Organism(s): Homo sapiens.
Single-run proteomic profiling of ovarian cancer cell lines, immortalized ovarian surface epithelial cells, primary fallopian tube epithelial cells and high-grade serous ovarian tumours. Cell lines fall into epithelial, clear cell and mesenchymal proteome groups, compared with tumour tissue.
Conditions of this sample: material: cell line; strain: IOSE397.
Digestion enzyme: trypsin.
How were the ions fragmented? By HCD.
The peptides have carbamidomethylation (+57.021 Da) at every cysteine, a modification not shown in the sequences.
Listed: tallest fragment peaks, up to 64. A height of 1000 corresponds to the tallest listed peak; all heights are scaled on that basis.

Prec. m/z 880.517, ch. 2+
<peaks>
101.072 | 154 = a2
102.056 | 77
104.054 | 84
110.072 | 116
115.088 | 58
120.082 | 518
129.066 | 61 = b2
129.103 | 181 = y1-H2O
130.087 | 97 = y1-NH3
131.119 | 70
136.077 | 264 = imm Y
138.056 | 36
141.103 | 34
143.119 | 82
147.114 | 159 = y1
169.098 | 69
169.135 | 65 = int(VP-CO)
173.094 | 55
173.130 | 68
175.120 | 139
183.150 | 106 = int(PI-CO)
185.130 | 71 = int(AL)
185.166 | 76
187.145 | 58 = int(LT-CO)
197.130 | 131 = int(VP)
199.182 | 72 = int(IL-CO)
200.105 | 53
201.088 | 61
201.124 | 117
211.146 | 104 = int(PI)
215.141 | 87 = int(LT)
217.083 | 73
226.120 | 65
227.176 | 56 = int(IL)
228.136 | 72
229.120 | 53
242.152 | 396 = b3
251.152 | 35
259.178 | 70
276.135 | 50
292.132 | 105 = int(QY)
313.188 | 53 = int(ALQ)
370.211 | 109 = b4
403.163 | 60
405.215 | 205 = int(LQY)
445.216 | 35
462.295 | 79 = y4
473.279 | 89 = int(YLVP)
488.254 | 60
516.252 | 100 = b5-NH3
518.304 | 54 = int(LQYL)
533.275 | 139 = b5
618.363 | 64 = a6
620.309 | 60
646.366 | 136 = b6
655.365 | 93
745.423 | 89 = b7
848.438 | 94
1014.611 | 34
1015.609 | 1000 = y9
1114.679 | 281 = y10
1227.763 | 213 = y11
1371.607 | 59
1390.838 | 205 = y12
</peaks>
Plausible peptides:
  GALQYLVPILTQ(deam)TLTK - very strong
Chemical formula: C82H138N18O24; Source protein: Importin subunit beta-1 (KPNB1, Q14974); Residues: 317-332; Organism: Homo sapiens; Precursor neutral mass: 1759.019 Da; Stretches of unproven order: G1-A2, P8-Q12, T13-T15